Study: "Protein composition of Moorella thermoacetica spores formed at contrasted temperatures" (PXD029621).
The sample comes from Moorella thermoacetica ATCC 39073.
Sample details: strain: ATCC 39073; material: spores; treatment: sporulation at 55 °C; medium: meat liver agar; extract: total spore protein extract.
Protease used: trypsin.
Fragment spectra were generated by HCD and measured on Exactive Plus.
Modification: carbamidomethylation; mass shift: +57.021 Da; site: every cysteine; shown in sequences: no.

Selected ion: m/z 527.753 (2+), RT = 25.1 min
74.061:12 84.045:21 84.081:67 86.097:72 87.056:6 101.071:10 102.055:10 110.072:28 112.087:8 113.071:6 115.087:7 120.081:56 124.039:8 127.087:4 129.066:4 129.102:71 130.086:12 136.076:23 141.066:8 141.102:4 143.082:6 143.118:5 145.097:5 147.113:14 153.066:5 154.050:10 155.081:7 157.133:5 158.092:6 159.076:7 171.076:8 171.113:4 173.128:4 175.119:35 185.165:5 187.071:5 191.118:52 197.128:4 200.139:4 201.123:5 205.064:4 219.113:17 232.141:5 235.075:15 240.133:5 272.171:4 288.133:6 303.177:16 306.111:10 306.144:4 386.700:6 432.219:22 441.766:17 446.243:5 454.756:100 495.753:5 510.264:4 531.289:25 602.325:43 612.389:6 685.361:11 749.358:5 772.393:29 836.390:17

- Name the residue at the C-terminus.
  R, that is, arginine.

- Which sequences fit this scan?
  AFSM[Oxidation]AVEAGR
Conf.: confident, 99%

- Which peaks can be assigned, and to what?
  84.045	E-H2O immonium
102.055	E immonium
112.087	R-NH3 immonium
120.081	F immonium
158.092	y1-NH3
175.119	y1
191.118	a2
219.113	b2
232.141	y2
288.133	b3-H2O
303.177	y3
306.111	int. SM[Oxidation]A
306.144	b3
432.219	y4
495.753	precursor-CH4SO^2
531.289	y5
602.325	y6
685.361	y7-CH4SO
749.358	y7
772.393	y8-CH4SO
836.390	y8

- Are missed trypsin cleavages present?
  Missed cleavages: none.

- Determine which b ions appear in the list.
  b2 and b3.